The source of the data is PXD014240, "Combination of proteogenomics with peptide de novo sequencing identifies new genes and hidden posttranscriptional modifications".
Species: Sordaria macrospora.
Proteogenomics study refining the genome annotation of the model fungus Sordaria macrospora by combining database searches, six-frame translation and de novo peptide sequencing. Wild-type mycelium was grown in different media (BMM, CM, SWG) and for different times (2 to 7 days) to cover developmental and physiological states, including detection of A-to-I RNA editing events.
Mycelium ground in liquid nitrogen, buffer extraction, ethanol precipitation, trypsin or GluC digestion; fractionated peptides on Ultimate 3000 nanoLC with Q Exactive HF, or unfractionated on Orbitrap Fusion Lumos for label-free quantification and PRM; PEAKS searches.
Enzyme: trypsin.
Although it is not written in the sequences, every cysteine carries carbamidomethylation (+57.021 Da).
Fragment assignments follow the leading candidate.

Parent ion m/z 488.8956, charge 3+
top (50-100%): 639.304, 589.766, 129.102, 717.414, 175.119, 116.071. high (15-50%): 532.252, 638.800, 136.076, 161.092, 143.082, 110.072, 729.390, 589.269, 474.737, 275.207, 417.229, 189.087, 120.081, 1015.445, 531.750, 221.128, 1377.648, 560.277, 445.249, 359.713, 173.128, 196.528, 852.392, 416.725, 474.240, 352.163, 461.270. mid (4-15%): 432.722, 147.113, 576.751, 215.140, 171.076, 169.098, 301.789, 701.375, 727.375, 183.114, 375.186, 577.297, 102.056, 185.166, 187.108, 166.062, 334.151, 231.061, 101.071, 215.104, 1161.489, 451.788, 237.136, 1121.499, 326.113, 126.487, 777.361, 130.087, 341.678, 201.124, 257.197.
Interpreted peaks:
175.119: y1 +R
717.414: y5
416.725: y6^2 +D
474.240: y7^2 +D
531.750: y8^2 +D
589.269: y9^2 +D
638.800: y10^2 +V
1377.648: y11 +T
189.087: b2 +ST
171.076: b2-H2O
161.092: a2
Top hit: STVDDDDSWLRR - 99%
Precursor error: +0.6 ppm; Intensity explained: 26%; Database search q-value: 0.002; Source protein: Chitin synthase (SMACR_03109, A0A8S8ZZ70); Organism: Sordaria macrospora; Neutral mass: 1463.665 Da